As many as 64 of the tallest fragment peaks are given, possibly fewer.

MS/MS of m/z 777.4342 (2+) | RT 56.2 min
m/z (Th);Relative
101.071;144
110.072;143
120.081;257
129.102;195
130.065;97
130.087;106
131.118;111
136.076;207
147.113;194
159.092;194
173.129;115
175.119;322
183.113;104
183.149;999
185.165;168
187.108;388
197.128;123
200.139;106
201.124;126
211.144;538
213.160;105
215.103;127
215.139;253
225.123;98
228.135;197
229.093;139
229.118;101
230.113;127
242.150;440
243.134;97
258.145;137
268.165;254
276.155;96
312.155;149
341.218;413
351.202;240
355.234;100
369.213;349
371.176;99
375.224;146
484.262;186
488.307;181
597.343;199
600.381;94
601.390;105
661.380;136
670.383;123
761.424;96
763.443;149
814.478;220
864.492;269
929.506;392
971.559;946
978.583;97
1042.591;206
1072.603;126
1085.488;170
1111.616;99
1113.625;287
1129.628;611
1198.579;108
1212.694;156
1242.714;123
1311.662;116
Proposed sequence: DVPLGTPLC(cam)IIVEK [99%]
Modifications: carbamidomethylation on C9
Formula: C70H120N16O21S
Precursor mass error: +0.2 ppm
Explained intensity: 38%
Backbone bonds with an ion: 11 of 13
Matched peaks:
- 129.102: y1-H2O+
- 130.087: y1-NH3+
- 147.113: y1+
- 187.108: a2+
- 215.103: b2+
- 258.145: y2-H2O+
- 268.165: internal-PLG
- 276.155: y2+
- 312.155: b3+
- 369.213: internal-PLGT
- 371.176: internal-PLC(cam)
- 375.224: y3+
- 484.262: internal-PLC(cam)I
- 488.307: y4+
- 597.343: internal-PLC(cam)II
- 601.390: y5+
- 661.380: y12-H2O++
- 670.383: y12++
- 761.424: y6+
- 971.559: y8+
- 1072.603: y9+
- 1111.616: y10-H2O+
- 1129.628: y10+
- 1242.714: y11+

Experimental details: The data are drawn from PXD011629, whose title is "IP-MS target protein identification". Antibody cross-linked to CNBr-activated Sepharose 4B, pull-down from membrane or nuclear extracts; target band excised from Coomassie-stained SDS-PAGE, in-gel digested; LC-MS/MS on Q Exactive or LTQ Orbitrap Velos. Protein cleavage by trypsin. Peptides were fragmented with HCD.